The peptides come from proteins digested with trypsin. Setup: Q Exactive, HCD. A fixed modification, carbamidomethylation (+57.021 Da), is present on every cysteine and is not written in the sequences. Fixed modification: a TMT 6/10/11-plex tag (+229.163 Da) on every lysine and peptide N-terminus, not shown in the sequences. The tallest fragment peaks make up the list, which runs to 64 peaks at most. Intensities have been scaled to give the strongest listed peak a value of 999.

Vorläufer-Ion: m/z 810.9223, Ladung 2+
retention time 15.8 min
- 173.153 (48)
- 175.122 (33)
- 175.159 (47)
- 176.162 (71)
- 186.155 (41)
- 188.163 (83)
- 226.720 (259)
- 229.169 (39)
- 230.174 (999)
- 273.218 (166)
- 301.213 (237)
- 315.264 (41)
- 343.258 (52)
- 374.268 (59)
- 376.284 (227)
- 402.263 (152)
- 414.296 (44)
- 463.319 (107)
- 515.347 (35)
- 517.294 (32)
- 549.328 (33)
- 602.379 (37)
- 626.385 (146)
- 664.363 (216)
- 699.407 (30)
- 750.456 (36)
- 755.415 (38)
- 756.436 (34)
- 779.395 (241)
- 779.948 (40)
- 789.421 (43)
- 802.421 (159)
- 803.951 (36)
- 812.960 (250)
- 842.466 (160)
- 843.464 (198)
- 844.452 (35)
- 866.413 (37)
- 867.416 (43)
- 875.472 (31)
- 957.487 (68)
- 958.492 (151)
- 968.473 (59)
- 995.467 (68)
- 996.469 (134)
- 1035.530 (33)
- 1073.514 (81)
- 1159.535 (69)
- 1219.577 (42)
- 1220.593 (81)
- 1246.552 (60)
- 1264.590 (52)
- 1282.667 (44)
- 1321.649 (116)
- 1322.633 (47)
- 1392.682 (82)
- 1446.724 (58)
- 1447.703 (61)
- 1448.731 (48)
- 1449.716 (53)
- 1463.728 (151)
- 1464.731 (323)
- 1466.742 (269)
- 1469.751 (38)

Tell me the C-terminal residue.
That is lysine (K).

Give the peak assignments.
230.174 [tag ion]; 273.218 [a1]; 301.213 [b1]; 374.268 [a2]; 376.284 [y1]; 402.263 [b2]; 463.319 [y2]; 549.328 [b3]; 626.385 [y3]; 664.363 [b4]; 755.415 [y4]; 779.395 [b5]; 802.421 [parent-NH3 2+]; 842.466 [y5]; 866.413 [b6]; 957.487 [y6]; 995.467 [b7]; 1219.577 [y8]

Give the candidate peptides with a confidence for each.
ATFDN[Deamidated]SEYSK
Estimated confidence: 0.99

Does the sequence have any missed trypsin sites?
The peptide contains none.

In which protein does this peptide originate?
Sedoheptulose-1,7-bisphosphatase, chloroplastic (At3g55800, P46283), residues 268 to 277 (not unique: other genes encoding it, 1).